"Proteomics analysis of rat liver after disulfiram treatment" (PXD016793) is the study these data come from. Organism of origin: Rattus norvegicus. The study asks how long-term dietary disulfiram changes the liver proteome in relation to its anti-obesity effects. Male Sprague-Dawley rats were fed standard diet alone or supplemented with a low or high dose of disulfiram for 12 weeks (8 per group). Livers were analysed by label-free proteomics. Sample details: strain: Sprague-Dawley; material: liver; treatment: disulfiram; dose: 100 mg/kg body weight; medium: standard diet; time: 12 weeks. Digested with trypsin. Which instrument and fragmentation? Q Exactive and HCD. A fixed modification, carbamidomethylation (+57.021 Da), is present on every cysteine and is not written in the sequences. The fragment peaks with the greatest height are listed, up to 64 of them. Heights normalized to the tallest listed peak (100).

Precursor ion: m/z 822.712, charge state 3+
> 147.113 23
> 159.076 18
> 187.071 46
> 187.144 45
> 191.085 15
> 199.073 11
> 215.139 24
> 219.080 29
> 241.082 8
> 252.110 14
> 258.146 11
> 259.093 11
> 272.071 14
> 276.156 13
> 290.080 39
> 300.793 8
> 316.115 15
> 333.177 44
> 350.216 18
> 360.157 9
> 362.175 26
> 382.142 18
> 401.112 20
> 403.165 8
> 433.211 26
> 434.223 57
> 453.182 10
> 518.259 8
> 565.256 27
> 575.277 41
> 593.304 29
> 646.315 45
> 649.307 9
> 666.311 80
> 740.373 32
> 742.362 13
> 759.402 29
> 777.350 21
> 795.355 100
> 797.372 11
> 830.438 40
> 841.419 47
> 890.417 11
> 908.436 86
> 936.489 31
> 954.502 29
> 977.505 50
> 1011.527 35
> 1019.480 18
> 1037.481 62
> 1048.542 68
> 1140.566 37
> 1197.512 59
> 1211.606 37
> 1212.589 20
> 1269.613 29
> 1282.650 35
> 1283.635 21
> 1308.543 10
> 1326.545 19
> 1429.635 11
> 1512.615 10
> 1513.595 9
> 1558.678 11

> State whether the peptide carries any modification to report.
None.

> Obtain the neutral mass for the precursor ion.
2465.114 Da, the result of (m/z minus 1.00728) times 3.

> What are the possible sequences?
  VIHNEFTLGEECELETMTGEK: almost certain

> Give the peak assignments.
147.113 (y1+); 159.076 (int(TG)); 187.071 (int(GE)); 241.082 (int(EE-H2O)); 252.110 (int(HN)); 258.146 (y2-H2O+); 259.093 (int(EE)); 272.071 (int(EC-H2O)); 276.156 (y2+); 290.080 (int(EC)); 316.115 (int(GEE)); 333.177 (y3+); 350.216 (b3+); 362.175 (b6-NH3++); 403.165 (int(CEL)); 434.223 (y4+); 593.304 (b5+); 666.311 (y6+); 740.373 (b6+); 777.350 (y7-H2O+); 795.355 (y7+); 841.419 (b7+); 890.417 (y8-H2O+); 908.436 (y8+); 936.489 (b8-H2O+); 954.502 (b8+); 1011.527 (b9+); 1019.480 (y9-H2O+); 1037.481 (y9+); 1140.566 (b10+); 1197.512 (y10+); 1269.613 (b11+); 1308.543 (y11-H2O+); 1326.545 (y11+); 1429.635 (b12+); 1512.615 (y13+); 1558.678 (b13+)
Likely also present: TLM(ox)AYAFALAGNQEK (2+), giving 215.139 (b2+); 433.211 (b4+); 518.259 (y4+); 575.277 (y5+); 646.315 (y6+); 759.402 (y7+); 830.438 (y8+); 977.505 (y9+); 1048.542 (y10+); 1211.606 (y11+)